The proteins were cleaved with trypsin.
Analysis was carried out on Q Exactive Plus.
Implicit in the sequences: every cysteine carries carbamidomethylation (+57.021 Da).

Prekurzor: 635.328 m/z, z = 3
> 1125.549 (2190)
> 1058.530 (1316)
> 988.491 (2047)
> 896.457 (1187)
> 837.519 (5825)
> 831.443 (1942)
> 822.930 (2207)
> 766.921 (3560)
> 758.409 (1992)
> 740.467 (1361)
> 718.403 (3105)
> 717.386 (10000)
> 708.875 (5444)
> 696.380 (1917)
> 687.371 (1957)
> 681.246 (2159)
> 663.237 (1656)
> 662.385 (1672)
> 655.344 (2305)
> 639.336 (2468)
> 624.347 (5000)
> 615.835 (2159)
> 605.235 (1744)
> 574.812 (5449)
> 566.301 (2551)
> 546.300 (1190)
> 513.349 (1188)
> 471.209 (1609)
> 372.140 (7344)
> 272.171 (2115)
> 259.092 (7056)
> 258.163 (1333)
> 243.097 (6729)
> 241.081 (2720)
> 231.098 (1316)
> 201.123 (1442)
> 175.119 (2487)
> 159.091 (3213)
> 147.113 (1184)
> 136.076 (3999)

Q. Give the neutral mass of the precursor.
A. 1902.962 Da = 3 × (m/z − 1.00728).

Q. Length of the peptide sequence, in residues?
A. The peptide has 15 residues.

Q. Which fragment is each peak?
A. 175.119 y1+ +R; 272.171 y2+ +P; 662.385 y5+ +PHR; 546.300 y8++ +SWR; 574.812 y9++ +G; 624.347 y10++ +V; 717.386 y11++ +W; 766.921 y12++ +V; 831.443 y13++ +E; 243.097 b2+ +[+42.0106]-AE; 372.140 b3+ +E; 471.209 b4+ +V; 566.301 y9-NH3++; 615.835 y10-NH3++; 708.875 y11-NH3++; 758.409 y12-NH3++; 822.930 y13-NH3++; 231.098 EE-CO internal; 241.081 EE-H2O internal; 259.092 EE internal; 159.091 imm(W)

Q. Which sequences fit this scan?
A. [+42.0106]-AEEVWVGSWRPHRPR (almost certain)

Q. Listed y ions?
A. y1, y2, y5, y8, y9, y10, y11, y12 and y13.